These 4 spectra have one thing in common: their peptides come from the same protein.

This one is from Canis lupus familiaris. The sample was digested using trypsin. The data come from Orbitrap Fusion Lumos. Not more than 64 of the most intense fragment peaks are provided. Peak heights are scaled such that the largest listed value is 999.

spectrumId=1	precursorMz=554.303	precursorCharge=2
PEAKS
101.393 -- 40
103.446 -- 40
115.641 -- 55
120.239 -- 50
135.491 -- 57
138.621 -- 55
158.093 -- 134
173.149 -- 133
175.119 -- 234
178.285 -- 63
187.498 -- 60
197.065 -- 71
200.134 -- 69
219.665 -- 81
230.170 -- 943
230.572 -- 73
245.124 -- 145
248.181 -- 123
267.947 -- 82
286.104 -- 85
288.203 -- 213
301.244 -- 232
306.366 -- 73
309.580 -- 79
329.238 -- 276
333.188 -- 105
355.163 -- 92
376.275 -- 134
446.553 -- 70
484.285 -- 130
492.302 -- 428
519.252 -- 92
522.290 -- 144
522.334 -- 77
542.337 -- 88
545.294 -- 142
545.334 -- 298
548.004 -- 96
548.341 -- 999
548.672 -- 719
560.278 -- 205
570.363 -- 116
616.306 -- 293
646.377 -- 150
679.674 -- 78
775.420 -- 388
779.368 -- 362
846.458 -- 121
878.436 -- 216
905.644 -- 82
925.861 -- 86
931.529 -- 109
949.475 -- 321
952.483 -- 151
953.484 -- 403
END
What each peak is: 158.09: y1-NH3; 175.12: y1; 230.17: tag ion; 245.12: y2-NH3; 301.24: a1; 329.24: b1; 333.19: y3; 355.16: PGEA internal; 492.30: b2; 519.25: y5; 545.29: p-H2O++; 616.31: y6; 646.38: b4; 775.42: b5; 779.37: y7; 846.46: b6
Candidates, best first:
1) (+229.16)-VYPGEASR (0.99)

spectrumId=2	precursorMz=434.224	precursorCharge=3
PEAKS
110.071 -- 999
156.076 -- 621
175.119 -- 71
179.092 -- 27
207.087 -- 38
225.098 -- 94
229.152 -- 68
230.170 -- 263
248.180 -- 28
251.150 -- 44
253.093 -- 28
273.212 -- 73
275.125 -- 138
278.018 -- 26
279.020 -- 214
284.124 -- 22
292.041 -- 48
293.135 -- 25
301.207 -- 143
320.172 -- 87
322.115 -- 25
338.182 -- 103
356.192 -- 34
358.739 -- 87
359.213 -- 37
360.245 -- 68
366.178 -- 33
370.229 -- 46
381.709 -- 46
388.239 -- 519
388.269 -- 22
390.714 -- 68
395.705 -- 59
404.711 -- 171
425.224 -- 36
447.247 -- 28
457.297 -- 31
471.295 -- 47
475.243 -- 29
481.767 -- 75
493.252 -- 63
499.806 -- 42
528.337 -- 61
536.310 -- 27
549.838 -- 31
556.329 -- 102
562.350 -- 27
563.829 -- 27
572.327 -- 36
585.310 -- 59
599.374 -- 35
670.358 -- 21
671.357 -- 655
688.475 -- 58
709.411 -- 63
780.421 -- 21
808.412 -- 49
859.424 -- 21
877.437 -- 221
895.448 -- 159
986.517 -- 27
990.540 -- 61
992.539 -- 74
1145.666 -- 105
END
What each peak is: 110.07: imm(H); 156.08: y1; 207.09: HS-H2O internal; 225.10: HS internal; 230.17: tag ion; 251.15: LH internal; 253.09: DH internal; 273.21: a1; 275.13: y2-H2O; 284.12: PAD internal; 293.14: y2; 301.21: b1; 320.17: HSL-H2O internal; 338.18: HSL internal; 360.25: a2; 370.23: b2-H2O; 388.24: b2; 395.71: b6-H2O++; 404.71: b6++; 457.30: a3; 475.24: y4-H2O; 493.25: y4; 528.34: a4; 556.33: b4; 671.36: b5; 780.42: a6; 808.41: b6; 877.44: b7-H2O; 895.45: b7
Candidates, best first:
1) (+229.16)-ASPADHSLHH (0.99)

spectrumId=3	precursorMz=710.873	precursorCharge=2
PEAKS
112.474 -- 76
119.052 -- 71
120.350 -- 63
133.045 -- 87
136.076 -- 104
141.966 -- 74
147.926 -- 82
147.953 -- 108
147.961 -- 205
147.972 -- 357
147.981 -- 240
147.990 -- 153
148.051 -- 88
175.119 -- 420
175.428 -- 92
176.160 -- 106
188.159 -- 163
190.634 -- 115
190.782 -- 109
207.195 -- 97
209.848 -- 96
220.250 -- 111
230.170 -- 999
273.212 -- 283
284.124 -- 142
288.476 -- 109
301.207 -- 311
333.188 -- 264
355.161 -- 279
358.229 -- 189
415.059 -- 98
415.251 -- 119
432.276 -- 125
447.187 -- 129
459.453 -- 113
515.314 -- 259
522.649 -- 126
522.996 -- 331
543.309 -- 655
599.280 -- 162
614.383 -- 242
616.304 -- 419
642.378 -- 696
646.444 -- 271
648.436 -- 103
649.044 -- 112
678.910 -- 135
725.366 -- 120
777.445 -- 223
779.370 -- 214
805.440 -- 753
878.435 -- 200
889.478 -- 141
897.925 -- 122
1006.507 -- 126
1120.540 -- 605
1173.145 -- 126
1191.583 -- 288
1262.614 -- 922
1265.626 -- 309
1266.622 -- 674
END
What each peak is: 136.08: imm(Y); 175.12: y1; 230.17: tag ion; 273.21: a1; 284.12: PGE internal; 301.21: b1; 333.19: y3; 355.16: PGEA internal; 358.23: b2; 415.25: b3; 447.19: YPGE internal; 515.31: a4; 543.31: b4; 599.28: y6-NH3; 614.38: a5; 616.30: y6; 642.38: b5; 777.45: a6; 779.37: y7; 805.44: b6; 878.44: y8; 1120.54: y11
Candidates, best first:
1) (+229.16)-AGGQVYPGEASR (0.99)

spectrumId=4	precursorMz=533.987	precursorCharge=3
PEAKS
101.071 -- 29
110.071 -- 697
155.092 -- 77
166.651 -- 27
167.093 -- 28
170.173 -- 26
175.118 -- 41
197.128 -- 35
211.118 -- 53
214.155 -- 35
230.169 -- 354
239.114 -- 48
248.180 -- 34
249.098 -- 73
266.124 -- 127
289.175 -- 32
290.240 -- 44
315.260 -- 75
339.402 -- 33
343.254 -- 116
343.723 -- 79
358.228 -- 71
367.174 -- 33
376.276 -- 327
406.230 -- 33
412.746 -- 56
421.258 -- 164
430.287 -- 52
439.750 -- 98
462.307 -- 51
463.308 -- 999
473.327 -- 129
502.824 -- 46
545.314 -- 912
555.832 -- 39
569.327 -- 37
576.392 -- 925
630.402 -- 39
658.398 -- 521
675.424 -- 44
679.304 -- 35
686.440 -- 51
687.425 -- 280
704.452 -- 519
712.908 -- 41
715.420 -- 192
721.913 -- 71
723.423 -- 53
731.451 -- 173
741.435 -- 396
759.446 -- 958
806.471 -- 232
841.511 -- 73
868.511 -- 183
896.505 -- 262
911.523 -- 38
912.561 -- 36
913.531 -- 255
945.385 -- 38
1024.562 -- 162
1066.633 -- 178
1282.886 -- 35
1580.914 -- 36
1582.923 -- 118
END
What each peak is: 101.07: imm(Q); 110.07: imm(H); 211.12: TH-CO internal; 230.17: tag ion; 239.11: TH internal; 266.12: HQ internal; 315.26: a1; 343.25: b1; 343.72: y4-H2O++; 367.17: THQ internal; 376.28: y1; 412.75: y5-NH3++; 421.26: y5++; 430.29: b2; 439.75: b6-H2O++; 463.31: y2; 545.31: b3; 569.33: b8++; 576.39: y3; 630.40: a4; 658.40: b4; 686.44: y4-H2O; 687.43: y4-NH3; 704.45: y4; 731.45: a5; 741.44: b5-H2O; 759.45: b5; 841.51: y5; 868.51: a6; 896.51: b6; 1024.56: b7
Candidates, best first:
1) (+229.16)-LSDLTHQISK(+229.16) (0.99)

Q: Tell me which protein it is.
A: thioredoxin-dependent peroxiredoxin (PRDX4, A0A8C0TRA3).

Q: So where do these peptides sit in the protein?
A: AGGQVYPGEASR (56-67), VYPGEASR (60-67), ASPADHSLHH (68-77), LSDLTHQISK (178-187).

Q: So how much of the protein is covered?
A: 32 of 276 residues; coverage 12%.